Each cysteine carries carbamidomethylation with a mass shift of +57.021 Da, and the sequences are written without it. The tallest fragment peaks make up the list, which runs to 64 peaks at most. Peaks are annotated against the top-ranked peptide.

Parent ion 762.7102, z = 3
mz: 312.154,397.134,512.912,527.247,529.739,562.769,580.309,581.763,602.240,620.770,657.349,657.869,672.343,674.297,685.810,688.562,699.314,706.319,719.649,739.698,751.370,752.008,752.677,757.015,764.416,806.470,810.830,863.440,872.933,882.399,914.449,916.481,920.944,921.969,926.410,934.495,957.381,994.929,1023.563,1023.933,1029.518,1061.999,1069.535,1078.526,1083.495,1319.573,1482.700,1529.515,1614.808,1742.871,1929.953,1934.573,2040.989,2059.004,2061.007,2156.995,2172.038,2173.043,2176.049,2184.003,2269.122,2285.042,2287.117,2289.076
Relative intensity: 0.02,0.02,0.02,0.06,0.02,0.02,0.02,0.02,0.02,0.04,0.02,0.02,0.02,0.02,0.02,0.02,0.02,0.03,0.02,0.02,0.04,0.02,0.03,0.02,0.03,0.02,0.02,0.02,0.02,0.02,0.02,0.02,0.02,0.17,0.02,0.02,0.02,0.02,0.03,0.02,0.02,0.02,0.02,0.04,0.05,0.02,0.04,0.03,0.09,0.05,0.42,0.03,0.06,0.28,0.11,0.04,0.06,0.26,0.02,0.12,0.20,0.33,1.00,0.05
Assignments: 934.495 y8, 657.349 y11++, 921.969 y15++, 1929.953 y16, 2059.004 y17, 2173.043 y18, 580.309 y10-NH3++, 2040.989 y17-H2O, 527.247 b5-H2O, 1061.999 b18-NH3++
Best candidate: INESTQNWHQ(+0.98)LENIGNFIK - tentative or INESTQ(+0.98)NWHQLENIGNFIK - speculative or INESTQN(+0.98)WHQLENIGNFIK - speculative
Localization is not certain.
Precursor neutral mass: 2285.109 Da

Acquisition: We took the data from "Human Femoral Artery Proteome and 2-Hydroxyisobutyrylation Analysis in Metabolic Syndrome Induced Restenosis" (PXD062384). Biological source: Homo sapiens. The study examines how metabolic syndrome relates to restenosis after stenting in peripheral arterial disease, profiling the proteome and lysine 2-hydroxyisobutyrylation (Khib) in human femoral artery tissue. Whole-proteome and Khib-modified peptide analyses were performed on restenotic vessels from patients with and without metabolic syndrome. Proteolysis: trypsin. Data acquired on timsTOF Pro. The software merged each recognised isotope cluster into one peak at charge 1.